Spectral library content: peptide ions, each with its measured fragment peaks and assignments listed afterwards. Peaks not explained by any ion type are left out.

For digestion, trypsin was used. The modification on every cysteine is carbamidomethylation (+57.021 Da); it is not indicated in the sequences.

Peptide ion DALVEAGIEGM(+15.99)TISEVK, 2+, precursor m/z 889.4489
129.102/137 [y1-H2O]
130.086/45 [y1-NH3]
147.112/193 [y1]
159.076/85 [a2]
185.129/44 [internal AL]
187.071/291 [b2]
201.123/81 [internal IS]
213.159/79 [internal LV]
229.118/145 [internal VE]
242.149/40 [internal AGI]
246.181/93 [y2]
258.107/42 [internal EAG]
272.159/76 [a3]
300.155/999 [b3]
342.201/71 [internal LVE]
399.223/219 [b4]
462.255/233 [y4]
528.265/124 [b5]
575.338/74 [y5]
656.324/84 [b7]
676.386/80 [y6]
816.443/130 [y8-CH4SO]
823.427/40 [y7]
880.446/358 [y8]
945.484/146 [y9-CH4SO]
991.479/41 [y9-H2O]
1009.484/360 [y9]
1115.592/241 [y11-CH4SO]
1122.568/133 [y10]
1179.588/394 [y11]
1186.628/168 [y12-CH4SO]
1250.625/324 [y12]
1315.671/195 [y13-CH4SO]
1361.649/66 [y13-H2O]
1379.668/333 [y13]
1478.725/82 [y14]
Confidence: 0.99

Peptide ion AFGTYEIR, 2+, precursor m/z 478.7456
120.081/888 [F immonium]
136.076/101 [Y immonium]
158.092/67 [y1-NH3]
159.076/31 [internal GT]
175.119/237 [y1]
177.102/25 [internal FG-CO]
191.118/775 [a2]
205.097/69 [internal FG]
219.112/160 [b2]
271.176/59 [y2-NH3]
276.134/40 [b3]
288.203/217 [y2]
293.113/37 [internal YE]
360.687/87 [y6-H2O^2]
417.245/75 [y3]
434.222/29 [y7-H2O^2]
451.184/41 [internal GTYE]
580.308/175 [y4]
681.355/129 [y5]
720.366/187 [y6-H2O]
738.377/999 [y6]
885.448/48 [y7]
Confidence: 0.99

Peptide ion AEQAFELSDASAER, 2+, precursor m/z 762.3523
101.071/203 [Q immonium]
102.055/51 [E immonium]
120.081/111 [F immonium]
172.108/68 [internal QA-CO]
173.092/190 [a2]
175.119/195 [y1]
191.117/46 [internal AF-CO]
200.103/155 [internal QA]
201.087/369 [b2]
219.112/70 [internal AF]
240.097/58 [internal EQ-H2O]
258.108/68 [internal EQ]
277.118/110 [internal FE]
311.134/113 [b3-H2O]
329.145/533 [b3]
347.170/62 [internal QAF]
348.155/95 [internal AFE]
375.197/64 [y3]
390.199/53 [internal FEL]
400.181/334 [b4]
462.229/132 [y4]
476.213/67 [internal EQAF]
533.266/496 [y5]
547.249/86 [b5]
648.293/266 [y6]
653.305/209 [y12-H2O^2]
676.291/51 [b6]
735.325/904 [y7]
848.408/838 [y8]
959.442/130 [y9-H2O]
977.451/881 [y9]
1124.519/999 [y10]
1195.556/651 [y11]
1306.591/70 [y12-NH3]
1323.616/80 [y12]
Confidence: 0.99

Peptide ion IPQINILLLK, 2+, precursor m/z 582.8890
101.071/44 [Q immonium]
129.102/353 [y1-H2O]
130.086/221 [y1-NH3]
147.112/460 [y1]
183.149/194 [a2]
198.123/166 [internal PQ-CO]
199.180/48 [internal IL-CO]
200.139/337 [internal IN-CO]
211.144/183 [b2]
226.118/694 [internal PQ]
227.175/95 [internal IL]
228.134/229 [internal IN]
242.185/41 [y2-H2O]
260.196/360 [y2]
339.201/321 [b3]
341.217/261 [internal INI]
373.280/233 [y3]
453.246/186 [internal PQIN]
454.300/221 [internal INIL]
486.364/201 [y4]
517.834/245 [y9-NH3^2]
526.346/999 [y9^2]
566.328/260 [b5]
599.448/42 [y5]
662.384/46 [b6-NH3]
679.412/363 [b6]
713.489/348 [y6]
775.472/150 [b7-NH3]
792.493/167 [b7]
826.573/659 [y7]
937.606/126 [y8-NH3]
954.633/341 [y8]
1051.683/132 [y9]
Confidence: 0.99